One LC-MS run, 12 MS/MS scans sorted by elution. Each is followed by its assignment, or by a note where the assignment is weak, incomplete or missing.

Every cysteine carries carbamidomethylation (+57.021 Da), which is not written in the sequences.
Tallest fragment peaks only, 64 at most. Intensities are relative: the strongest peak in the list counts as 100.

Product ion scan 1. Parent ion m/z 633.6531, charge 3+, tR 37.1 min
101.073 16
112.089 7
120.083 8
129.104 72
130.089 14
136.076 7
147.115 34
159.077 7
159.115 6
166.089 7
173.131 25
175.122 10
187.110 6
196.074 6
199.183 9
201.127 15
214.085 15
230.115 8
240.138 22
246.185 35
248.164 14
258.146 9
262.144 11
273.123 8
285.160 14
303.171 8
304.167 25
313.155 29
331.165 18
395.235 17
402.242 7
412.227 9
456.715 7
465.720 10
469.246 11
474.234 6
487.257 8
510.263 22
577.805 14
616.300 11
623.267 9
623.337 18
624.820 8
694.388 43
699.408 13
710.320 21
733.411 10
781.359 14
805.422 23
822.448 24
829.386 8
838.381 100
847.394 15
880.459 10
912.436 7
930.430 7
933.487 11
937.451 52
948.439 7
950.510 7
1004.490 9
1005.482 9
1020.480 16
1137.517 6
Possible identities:
1) EKASASGTDTQQALDFTK picked at isotope +1 [high]
Calculated monoisotopic mass: 1896.9065 Da | Intensity explained: 41% | Bond coverage: 10 of 17 | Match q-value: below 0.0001 | Species: Brochothrix thermosphacta
Fragment ions:
- y1+, 147.115
- y2+, 248.164
- y3+, 395.235
- y4+, 510.263
- y6+, 694.388
- y7+, 822.448
- y8+, 950.510
- b2+, 258.146
- b5+, 487.257
- b9+, 847.394
- b10+, 948.439
- y1-H2O+, 129.104
- y1-NH3+, 130.089
- y5-H2O++, 303.171
- y7-NH3+, 805.422
- y8-NH3+, 933.487
- b2-H2O+, 240.138
- b5-H2O+, 469.246
- b9-H2O+, 829.386
- b10-H2O+, 930.430
- b10-H2O++, 465.720
- int. ASA, 230.115
- Imm-Q, 101.073
- Imm-F, 120.083

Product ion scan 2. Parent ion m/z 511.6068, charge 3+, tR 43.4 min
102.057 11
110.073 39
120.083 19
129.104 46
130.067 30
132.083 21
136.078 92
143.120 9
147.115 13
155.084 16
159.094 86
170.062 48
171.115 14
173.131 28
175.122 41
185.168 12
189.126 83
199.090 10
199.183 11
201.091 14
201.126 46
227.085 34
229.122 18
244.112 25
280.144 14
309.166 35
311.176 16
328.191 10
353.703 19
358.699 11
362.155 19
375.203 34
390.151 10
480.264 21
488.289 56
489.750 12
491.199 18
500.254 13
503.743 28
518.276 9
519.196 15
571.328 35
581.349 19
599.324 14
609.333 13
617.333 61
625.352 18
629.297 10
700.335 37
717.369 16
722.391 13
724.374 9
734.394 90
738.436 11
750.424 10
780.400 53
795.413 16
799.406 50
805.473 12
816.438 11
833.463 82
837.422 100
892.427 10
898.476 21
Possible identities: not identified

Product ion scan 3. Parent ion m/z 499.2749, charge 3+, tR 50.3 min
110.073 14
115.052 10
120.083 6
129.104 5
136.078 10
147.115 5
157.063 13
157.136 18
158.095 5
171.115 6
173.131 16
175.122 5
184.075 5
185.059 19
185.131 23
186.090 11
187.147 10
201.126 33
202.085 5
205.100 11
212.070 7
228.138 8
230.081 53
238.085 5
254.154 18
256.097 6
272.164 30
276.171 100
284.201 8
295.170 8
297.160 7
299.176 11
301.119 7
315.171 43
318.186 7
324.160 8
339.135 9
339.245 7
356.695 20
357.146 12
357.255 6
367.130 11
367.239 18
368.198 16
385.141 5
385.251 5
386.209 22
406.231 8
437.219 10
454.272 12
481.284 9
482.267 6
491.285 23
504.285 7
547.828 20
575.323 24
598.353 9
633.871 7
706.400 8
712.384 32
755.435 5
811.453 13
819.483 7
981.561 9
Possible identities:
1) NN[Deamidated]ATLGLVHAIDTR [medium]
2) N[Deamidated]NATLGLVHAIDTR [very low]
The doubt is over which residue is modified.
Species: Brochothrix thermosphacta
Fragment ions (best match):
- y1+, 175.122
- y2+, 276.171
- y4+, 504.285
- y5+, 575.323
- y6+, 712.384
- y6++, 356.695
- y7+, 811.453
- y7++, 406.231
- y9+, 981.561
- y9++, 491.285
- y10++, 547.828
- y11++, 598.353
- y12++, 633.871
- b2+, 230.081
- b3+, 301.119
- y1-NH3+, 158.095
- b2-H2O+, 212.070
- b4-NH3+, 385.141
- a2+, 202.085
- int. AI-CO, 157.136
- int. LG, 171.115
- int. AI, 185.131
- int. TLG-H2O, 254.154
- int. TLG, 272.164
- int. LGL, 284.201
- int. TLGL, 385.251
- int. HAID, 437.219
- Imm-H, 110.073

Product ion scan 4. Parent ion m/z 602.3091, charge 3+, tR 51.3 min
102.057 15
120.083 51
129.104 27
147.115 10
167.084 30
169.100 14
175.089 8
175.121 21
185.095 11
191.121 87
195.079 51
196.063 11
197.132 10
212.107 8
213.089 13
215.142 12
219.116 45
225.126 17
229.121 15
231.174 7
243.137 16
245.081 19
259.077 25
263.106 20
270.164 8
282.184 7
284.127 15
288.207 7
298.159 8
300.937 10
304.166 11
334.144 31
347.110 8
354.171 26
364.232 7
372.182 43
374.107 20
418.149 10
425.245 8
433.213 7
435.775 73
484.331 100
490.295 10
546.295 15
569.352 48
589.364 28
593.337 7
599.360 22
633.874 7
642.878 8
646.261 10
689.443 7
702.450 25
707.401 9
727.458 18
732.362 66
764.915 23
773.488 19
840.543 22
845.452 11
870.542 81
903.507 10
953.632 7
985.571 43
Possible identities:
1) EM[Oxidation]DEEW[Oxidation]LLKDPIVR [medium]
Fragment ions:
- y1+, 175.121
- y4+, 484.331
- y5+, 599.360
- y6+, 727.458
- y6++, 364.232
- y7+, 840.543
- y8+, 953.632
- y10++, 642.878
- y11++, 707.401
- y12++, 764.915
- y9-H2O++, 569.352
- y10-H2O++, 633.874
- b2-CH4SO+, 213.089
- b2-H2O+, 259.077
- b3-H2O+, 374.107
- a1+, 102.057
- int. DPIV, 425.245

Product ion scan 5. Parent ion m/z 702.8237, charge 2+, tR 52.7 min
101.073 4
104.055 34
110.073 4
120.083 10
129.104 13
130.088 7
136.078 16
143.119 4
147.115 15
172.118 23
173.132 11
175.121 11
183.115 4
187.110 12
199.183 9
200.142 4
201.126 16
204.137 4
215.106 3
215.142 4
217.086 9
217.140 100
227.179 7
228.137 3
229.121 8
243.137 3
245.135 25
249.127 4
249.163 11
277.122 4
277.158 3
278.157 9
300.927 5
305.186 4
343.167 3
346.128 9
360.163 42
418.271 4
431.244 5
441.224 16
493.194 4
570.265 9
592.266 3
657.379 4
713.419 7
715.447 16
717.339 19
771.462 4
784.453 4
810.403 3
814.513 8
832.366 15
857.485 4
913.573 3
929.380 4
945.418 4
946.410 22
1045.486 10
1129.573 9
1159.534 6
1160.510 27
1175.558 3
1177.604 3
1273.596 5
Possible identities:
1) MLDVNN[Deamidated]FEYMK [high]
Calculated monoisotopic mass: 1403.6101 Da | Intensity explained: 65% | Bond coverage: 10 of 10 | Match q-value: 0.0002 | Species: Brochothrix thermosphacta
Fragment ions:
- y1+, 147.115
- y2+, 278.157
- y3+, 441.224
- y4+, 570.265
- y5+, 717.339
- y6+, 832.366
- y7+, 946.410
- y8+, 1045.486
- y9+, 1160.510
- y10+, 1273.596
- b2+, 245.135
- b3+, 360.163
- y1-H2O+, 129.104
- y1-NH3+, 130.088
- y7-NH3+, 929.380
- a2+, 217.140
- int. DV-CO, 187.110
- int. LD-CO, 201.126
- int. DV, 215.106
- int. LD, 229.121
- int. FE-CO, 249.127
- int. FE, 277.122
- Imm-M, 104.055
- Imm-F, 120.083
- Imm-Y, 136.078

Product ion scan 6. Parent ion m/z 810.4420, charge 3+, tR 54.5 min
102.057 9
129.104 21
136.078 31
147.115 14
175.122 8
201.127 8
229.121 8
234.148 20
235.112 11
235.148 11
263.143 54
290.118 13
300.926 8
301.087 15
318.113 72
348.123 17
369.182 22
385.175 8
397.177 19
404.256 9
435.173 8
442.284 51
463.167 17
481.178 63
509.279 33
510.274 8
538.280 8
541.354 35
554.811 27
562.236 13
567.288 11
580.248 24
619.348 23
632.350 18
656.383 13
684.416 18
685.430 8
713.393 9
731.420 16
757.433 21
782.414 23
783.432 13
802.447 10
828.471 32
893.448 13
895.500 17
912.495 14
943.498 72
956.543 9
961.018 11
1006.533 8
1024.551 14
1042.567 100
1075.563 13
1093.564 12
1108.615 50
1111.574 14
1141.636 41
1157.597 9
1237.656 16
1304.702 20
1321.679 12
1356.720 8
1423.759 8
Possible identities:
1) QDGLLPASE[Dehydrated]LSVEPVEDAHTLVK [very low]
2) QDGLLPAS[Dehydrated]ELSVEPVEDAHTLVK [very low]
3) QDGLLPASELS[Dehydrated]VEPVEDAHTLVK [very low]
The doubt is over which residue is modified.
Fragment ions (best match):
- y1+, 147.115
- y8+, 912.495
- y10+, 1108.615
- y10++, 554.811
- y11+, 1237.656
- y13+, 1423.759
- b8+, 782.414
- b9+, 893.448
- b10+, 1006.533
- b11+, 1093.564
- b13+, 1321.679
- y1-H2O+, 129.104
- y18-NH3++, 943.498
- b4-NH3+, 397.177
- b5-H2O+, 509.279
- b11-H2O+, 1075.563
- int. PASE[Dehydrated]LS, 567.288
- Imm-E, 102.057

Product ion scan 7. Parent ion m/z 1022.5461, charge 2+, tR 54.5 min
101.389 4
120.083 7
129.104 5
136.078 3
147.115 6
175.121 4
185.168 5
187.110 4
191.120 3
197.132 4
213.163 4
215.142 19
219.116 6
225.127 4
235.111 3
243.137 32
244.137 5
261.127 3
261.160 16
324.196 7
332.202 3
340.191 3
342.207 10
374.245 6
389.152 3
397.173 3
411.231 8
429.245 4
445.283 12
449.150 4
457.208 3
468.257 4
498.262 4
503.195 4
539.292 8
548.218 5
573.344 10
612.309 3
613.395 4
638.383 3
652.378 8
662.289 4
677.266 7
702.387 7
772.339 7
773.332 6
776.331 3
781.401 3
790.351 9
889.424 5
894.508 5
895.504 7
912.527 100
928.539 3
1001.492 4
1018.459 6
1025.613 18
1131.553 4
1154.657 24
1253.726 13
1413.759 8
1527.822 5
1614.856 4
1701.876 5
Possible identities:
1) EIVSSNCVEIPLEQAINK picked at isotope +1 [high]
Calculated monoisotopic mass: 2042.0354 Da | Intensity explained: 79% | Bond coverage: 14 of 17 | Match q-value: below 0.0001 | Species: Brochothrix thermosphacta
Fragment ions:
- y1+, 147.115
- y2+, 261.160
- y3+, 374.245
- y4+, 445.283
- y5+, 573.344
- y6+, 702.387
- y8+, 912.527
- y9+, 1025.613
- y10+, 1154.657
- y11+, 1253.726
- y12+, 1413.759
- y15+, 1701.876
- b2+, 243.137
- b3+, 342.207
- b4+, 429.245
- b7+, 790.351
- b8+, 889.424
- b9+, 1018.459
- b10+, 1131.553
- y1-H2O+, 129.104
- y8-NH3+, 895.504
- b2-H2O+, 225.127
- b3-H2O+, 324.196
- b4-H2O+, 411.231
- b5-H2O+, 498.262
- b6-H2O+, 612.309
- b7-H2O+, 772.339
- a2+, 215.142
- int. IV-CO, 185.168
- int. VS, 187.110
- int. IV, 213.163
- int. EIP, 340.191
- int. CVE, 389.152
- int. SSNC, 449.150
- int. NCVE, 503.195
- int. PLEQA, 539.292
- int. PLEQAI, 652.378

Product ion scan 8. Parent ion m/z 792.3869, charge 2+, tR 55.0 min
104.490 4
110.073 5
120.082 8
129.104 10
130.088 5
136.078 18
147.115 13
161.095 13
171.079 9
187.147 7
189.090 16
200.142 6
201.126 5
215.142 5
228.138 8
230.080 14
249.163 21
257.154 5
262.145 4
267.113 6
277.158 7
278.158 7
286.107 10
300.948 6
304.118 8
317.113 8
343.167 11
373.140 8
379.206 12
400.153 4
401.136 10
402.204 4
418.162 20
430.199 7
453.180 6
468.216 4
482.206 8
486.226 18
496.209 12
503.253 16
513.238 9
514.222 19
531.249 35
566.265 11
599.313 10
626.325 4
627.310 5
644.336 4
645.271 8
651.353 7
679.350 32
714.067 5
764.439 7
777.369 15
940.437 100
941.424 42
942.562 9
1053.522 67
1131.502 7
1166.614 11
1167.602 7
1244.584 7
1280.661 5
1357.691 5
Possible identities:
1) TSDNLIYN[Ammonia-loss]GPFTMK [medium]
Fragment ions:
- y1+, 147.115
- y2+, 278.158
- y3+, 379.206
- y7+, 777.369
- y8+, 940.437
- y9+, 1053.522
- y10+, 1166.614
- y11+, 1280.661
- b2+, 189.090
- b3+, 304.118
- b4+, 418.162
- b5+, 531.249
- b6+, 644.336
- y1-H2O+, 129.104
- y1-NH3+, 130.088
- b2-H2O+, 171.079
- b3-H2O+, 286.107
- b4-H2O+, 400.153
- b4-NH3+, 401.136
- b5-H2O+, 513.238
- b5-NH3+, 514.222
- b6-H2O+, 626.325
- b6-NH3+, 627.310
- a2+, 161.095
- a5+, 503.253
- int. NL-CO, 200.142
- int. NL, 228.138
- int. DN, 230.080
- int. IY-CO, 249.163
- int. IY, 277.158
- int. SDN, 317.113
- int. DNL, 343.167
- int. SDNL, 430.199
- Imm-F, 120.082
- Imm-Y, 136.078

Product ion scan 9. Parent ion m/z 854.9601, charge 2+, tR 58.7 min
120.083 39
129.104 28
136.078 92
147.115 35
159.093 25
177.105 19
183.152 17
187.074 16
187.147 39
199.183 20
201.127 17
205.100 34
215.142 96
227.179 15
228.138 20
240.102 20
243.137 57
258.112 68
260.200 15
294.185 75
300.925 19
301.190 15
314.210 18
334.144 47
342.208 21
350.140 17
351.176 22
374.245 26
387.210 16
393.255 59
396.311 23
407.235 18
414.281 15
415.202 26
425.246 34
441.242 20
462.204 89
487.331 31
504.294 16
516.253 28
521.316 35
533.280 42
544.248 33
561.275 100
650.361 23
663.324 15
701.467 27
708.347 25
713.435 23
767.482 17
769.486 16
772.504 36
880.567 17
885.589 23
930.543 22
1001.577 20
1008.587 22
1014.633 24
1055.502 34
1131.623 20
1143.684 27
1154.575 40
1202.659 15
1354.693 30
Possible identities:
1) EGYSQEELATILNLK picked at isotope +1 [high]
Calculated monoisotopic mass: 1706.8727 Da | Intensity explained: 20% | Bond coverage: 11 of 14 | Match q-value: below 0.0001 | Species: Brochothrix thermosphacta
Fragment ions:
- y1+, 147.115
- y2+, 260.200
- y3+, 374.245
- y4+, 487.331
- y6+, 701.467
- y7+, 772.504
- y8+, 885.589
- y9+, 1014.633
- y10+, 1143.684
- b2+, 187.074
- b3+, 350.140
- y1-H2O+, 129.104
- Imm-Y, 136.078

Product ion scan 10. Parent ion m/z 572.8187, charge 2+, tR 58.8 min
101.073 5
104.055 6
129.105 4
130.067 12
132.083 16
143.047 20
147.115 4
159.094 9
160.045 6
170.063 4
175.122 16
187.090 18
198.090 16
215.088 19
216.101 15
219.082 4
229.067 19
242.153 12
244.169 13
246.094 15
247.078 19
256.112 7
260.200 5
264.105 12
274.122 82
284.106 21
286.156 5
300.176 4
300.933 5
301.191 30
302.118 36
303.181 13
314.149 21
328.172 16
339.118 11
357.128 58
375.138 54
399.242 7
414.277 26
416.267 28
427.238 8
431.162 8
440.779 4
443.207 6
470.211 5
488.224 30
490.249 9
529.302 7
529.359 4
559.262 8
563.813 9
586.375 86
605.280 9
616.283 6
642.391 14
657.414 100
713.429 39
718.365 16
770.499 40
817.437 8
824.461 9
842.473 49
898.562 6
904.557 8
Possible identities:
1) [Formyl]-MSQLAGIIQR [fairly high]
2) MS[Formyl]QLAGIIQR [very low]
The doubt is over which residue is modified.
Calculated monoisotopic mass: 1143.6070 Da | Intensity explained: 49% | Bond coverage: 9 of 9 | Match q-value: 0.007 | Species: Brochothrix thermosphacta
Fragment ions (best match):
- y1+, 175.122
- y2+, 303.181
- y3+, 416.267
- y5+, 586.375
- y6+, 657.414
- y7+, 770.499
- y8+, 898.562
- b1+, 160.045
- b2+, 247.078
- b3+, 375.138
- b4+, 488.224
- b5+, 559.262
- b6+, 616.283
- y2-NH3+, 286.156
- y3-NH3+, 399.242
- b2-H2O+, 229.067
- b3-H2O+, 357.128
- b4-H2O+, 470.211
- a2+, 219.082
- prec-H2O++, 563.813
- int. SQ-H2O, 198.090
- int. SQ, 216.101
- int. QL, 242.153
- Imm-Q, 101.073
- Imm-M, 104.055

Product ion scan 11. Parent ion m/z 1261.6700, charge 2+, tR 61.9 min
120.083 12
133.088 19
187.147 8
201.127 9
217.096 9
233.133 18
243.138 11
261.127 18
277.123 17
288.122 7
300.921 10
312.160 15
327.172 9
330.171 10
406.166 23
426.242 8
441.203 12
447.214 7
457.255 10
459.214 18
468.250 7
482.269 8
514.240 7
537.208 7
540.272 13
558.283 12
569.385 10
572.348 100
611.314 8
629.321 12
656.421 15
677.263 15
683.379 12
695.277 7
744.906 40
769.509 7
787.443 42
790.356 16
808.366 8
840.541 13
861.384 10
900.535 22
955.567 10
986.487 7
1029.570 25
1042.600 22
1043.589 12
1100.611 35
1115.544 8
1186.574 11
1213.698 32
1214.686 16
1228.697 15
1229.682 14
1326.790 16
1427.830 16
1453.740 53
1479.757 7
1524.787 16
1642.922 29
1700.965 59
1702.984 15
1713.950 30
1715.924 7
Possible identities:
1) FEEMGTIASQTLLAEISQPTQVK picked at isotope +1 [high]
Calculated monoisotopic mass: 2520.2782 Da | Intensity explained: 47% | Bond coverage: 14 of 22 | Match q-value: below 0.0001
Fragment ions:
- y5+, 572.348
- y7+, 787.443
- y8+, 900.535
- y9+, 1029.570
- y10+, 1100.611
- y11+, 1213.698
- y12+, 1326.790
- y13+, 1427.830
- y15+, 1642.922
- y16+, 1713.950
- b2+, 277.123
- b3+, 406.166
- b4+, 537.208
- b6+, 695.277
- b7+, 808.366
- y6-NH3+, 683.379
- b6-H2O+, 677.263
- b7-H2O+, 790.356
- b8-H2O+, 861.384
- int. EIS-H2O, 312.160
- int. QPT, 327.172
- int. EIS, 330.171
- int. ISQP, 426.242
- Imm-F, 120.083

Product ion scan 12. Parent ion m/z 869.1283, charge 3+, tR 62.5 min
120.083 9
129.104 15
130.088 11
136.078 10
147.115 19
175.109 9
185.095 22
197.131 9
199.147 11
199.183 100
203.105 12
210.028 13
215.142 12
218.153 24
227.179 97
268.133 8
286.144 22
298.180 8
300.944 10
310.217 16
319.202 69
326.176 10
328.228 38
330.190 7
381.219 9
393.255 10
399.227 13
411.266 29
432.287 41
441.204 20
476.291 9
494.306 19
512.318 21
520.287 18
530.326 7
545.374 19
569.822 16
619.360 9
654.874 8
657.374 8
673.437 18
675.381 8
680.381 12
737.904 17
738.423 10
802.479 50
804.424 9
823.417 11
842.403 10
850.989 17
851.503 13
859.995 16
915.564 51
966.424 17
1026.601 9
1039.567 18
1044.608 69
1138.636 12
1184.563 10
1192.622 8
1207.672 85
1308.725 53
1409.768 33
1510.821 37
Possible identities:
1) RIQNVEGLEVVAINDLTDASQLAH [low]
Fragment ions:
- y8+, 842.403
- y11+, 1184.563
- b7++, 399.227
- b9+, 1039.567
- b9++, 520.287
- b10+, 1138.636
- b10++, 569.822
- b11++, 619.360
- b12+, 1308.725
- b12++, 654.874

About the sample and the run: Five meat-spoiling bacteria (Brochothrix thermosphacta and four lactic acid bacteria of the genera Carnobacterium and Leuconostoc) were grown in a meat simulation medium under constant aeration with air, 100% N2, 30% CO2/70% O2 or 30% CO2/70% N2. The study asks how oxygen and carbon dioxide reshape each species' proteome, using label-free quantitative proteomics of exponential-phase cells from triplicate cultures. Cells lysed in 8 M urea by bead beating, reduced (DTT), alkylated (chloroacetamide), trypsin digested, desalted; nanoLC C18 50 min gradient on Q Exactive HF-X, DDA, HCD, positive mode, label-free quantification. Proteolysis was carried out with trypsin. The peptide ions were fragmented by HCD; the mass spectrometer was Q Exactive HF-X.